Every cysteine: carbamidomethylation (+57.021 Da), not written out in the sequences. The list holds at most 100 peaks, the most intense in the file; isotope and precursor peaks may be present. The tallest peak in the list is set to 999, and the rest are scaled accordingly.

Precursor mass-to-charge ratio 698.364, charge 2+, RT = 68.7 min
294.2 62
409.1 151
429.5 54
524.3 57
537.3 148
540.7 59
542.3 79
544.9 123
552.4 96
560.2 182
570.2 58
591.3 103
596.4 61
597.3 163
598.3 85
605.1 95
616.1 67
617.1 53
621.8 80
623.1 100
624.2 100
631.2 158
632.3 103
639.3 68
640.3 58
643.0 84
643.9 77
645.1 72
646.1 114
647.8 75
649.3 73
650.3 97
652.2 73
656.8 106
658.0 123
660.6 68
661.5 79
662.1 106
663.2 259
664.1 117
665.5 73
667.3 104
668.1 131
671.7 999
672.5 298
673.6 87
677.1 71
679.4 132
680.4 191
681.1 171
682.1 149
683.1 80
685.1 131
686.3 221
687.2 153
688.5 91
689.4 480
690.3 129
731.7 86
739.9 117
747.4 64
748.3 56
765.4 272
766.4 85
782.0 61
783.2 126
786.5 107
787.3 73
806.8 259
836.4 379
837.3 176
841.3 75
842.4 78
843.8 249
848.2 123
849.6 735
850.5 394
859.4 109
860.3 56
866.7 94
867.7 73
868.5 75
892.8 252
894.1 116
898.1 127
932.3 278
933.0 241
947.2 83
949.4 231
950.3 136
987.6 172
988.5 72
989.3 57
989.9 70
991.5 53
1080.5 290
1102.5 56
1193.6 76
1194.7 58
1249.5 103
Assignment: TTIMLADLQDFK
P(correct): 0.99
Mods: none; Calculated mass: 1394.7116 Da; Share of listed intensity explained: 29%; Bond coverage: 11 of 11; Order not fixed by the main ion series: none
Fragment matches: y2+ (294.2) | y3+ (409.1) | y4+ (537.3) | y9++ (540.7) | b5-H2O+ (542.3) | b5+ (560.2) | y10++ (597.3) | b6+ (631.2) | y11++ (647.8) | y5+ (650.3) | prec-H2O++ (689.4) | y6-H2O+ (747.4) | y6+ (765.4) | y6+ iso1 (766.4) | y7+ (836.4) | y7+ iso1 (837.3) | b8-H2O+ (841.3) | b8+ (859.4) | b8+ iso1 (860.3) | y8+ (949.4) | y8+ iso1 (950.3) | b9+ (987.6) | b9+ iso1 (988.5) | y9+ (1080.5) | b10+ (1102.5) | y10+ (1193.6) | y10+ iso1 (1194.7) | b11+ (1249.5)

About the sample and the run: Protease used: trypsin. Fragmentation type: CID. Fragment m/z values are accurate only to about 0.5.